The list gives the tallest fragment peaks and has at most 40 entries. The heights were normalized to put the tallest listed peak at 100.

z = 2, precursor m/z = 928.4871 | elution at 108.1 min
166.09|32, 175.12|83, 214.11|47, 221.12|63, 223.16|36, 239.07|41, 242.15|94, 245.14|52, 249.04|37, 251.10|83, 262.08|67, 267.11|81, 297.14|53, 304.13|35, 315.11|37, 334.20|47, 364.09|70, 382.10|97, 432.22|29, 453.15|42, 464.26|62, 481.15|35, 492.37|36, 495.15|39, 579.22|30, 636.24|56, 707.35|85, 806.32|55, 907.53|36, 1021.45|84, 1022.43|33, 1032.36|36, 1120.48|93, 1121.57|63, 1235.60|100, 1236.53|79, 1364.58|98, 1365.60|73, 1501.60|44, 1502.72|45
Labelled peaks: 175.12 = y1; 214.11 = a3; 242.15 = b3; 262.08 = y2; 432.22 = y4; 464.26 = a5; 579.22 = y5; 636.24 = y6; 707.35 = y7; 806.32 = y8; 907.53 = y9; 1021.45 = y10; 1022.43 = y10 13C; 1120.48 = y11; 1121.57 = y11 13C; 1235.60 = y12; 1236.53 = y12 13C; 1364.58 = y13; 1365.60 = y13 13C; 1501.60 = y14; 1502.72 = y14 13C
Best candidate: AGLLHEDVNTVAGFGLSR [0.99]
PTMs: none
Calculated mass: 1854.9588 Da
Precursor mass error: +0.5 ppm
Share of listed intensity explained: 59%
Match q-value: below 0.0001
Taxon: Escherichia coli
Measured neutral mass: 1854.960 Da
Stretches of unproven order: A1-L3, G15-L16

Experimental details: The material is from Escherichia coli. Conditions of this sample: material: cells. The peptides result from digestion with trypsin. Spectrometer: Orbitrap Fusion Lumos. The fragment scans are low resolution (about ±0.5 m/z).